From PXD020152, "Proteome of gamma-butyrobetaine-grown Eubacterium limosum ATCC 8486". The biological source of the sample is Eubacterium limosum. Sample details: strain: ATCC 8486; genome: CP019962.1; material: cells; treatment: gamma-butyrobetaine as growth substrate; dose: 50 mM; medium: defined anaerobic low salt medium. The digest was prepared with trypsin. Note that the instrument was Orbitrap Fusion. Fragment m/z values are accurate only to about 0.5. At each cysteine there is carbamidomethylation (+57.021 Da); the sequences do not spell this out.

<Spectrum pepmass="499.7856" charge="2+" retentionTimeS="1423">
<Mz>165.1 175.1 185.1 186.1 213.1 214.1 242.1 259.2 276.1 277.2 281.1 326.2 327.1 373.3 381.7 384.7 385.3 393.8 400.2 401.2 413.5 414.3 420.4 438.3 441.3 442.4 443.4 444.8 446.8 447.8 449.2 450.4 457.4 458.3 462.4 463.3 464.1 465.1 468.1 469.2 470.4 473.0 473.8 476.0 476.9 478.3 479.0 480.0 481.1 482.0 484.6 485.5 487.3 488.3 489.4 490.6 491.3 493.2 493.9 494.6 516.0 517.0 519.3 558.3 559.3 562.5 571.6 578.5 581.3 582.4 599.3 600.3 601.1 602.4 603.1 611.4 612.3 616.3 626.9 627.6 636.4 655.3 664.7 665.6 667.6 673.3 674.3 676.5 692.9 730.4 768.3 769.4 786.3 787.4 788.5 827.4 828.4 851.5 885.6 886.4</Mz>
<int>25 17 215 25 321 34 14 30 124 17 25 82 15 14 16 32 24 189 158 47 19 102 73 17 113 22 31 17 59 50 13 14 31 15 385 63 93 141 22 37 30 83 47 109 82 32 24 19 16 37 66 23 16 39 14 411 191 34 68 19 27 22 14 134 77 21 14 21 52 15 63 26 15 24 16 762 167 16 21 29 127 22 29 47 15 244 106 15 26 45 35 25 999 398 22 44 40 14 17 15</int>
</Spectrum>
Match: IVLDGTPQR
Match confidence: confident, 99%
Molecular formula: C43H75N13O14; Calculated mass: 997.5556 Da; Precursor error: +1.0 ppm; Matched intensity: 46%; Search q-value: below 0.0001; Residues whose order the peaks leave open: I1-V2, G5-T6, P7-R9
Fragment ions: 185.1 [a2] | 213.1 [b2] | 326.2 [b3] | 393.8 [y7++] | 400.2 [y3] | 401.2 [y3 13C] | 441.3 [b4] | 442.4 [b4 13C] | 490.6 [parent-H2O++] | 558.3 [y5] | 581.3 [b6-H2O] | 582.4 [b6-H2O 13C] | 599.3 [b6] | 600.3 [b6 13C] | 655.3 [y6-H2O] | 673.3 [y6] | 674.3 [y6 13C] | 768.3 [y7-H2O] | 786.3 [y7] | 787.4 [y7 13C]